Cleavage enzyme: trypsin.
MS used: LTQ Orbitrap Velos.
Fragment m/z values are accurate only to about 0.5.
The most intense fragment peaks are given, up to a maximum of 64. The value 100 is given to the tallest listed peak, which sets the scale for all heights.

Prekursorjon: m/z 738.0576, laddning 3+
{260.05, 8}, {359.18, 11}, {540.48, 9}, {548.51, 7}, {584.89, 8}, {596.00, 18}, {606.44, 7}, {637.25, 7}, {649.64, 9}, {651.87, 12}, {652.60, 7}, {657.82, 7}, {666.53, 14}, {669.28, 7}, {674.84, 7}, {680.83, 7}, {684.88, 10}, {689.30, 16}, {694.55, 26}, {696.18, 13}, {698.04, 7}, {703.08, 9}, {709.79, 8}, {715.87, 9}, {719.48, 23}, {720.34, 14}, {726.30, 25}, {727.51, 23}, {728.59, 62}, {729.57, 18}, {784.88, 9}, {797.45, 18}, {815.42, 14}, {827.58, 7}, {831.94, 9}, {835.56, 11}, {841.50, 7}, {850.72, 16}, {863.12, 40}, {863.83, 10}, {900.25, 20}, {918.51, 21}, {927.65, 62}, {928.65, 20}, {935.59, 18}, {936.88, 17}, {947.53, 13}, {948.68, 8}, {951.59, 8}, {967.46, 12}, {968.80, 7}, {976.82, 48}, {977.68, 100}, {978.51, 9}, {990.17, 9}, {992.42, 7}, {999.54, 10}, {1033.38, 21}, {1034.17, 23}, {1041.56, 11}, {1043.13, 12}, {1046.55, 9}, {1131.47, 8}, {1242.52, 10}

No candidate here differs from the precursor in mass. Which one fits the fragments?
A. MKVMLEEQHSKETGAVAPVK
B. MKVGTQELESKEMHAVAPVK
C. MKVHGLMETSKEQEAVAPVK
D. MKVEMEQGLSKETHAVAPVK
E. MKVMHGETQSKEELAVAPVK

MKVEMEQGLSKETHAVAPVK (D).

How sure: 0.99
Assignments: 927.65 -> y17²⁺, 976.82 -> y18²⁺, 863.12 -> y16²⁺, 694.55 -> y19³⁺, 1033.38 -> b19²⁺, 900.25 -> b16²⁺, 935.59 -> b17²⁺, 797.45 -> y15²⁺, 850.72 -> b15²⁺, 696.18 -> b12²⁺, 651.87 -> y18³⁺, 359.18 -> b3, 1046.55 -> b9, 540.48 -> y10²⁺, 951.59 -> y9, 260.05 -> b2, 841.50 -> b15-H2O²⁺, 669.28 -> y13²⁺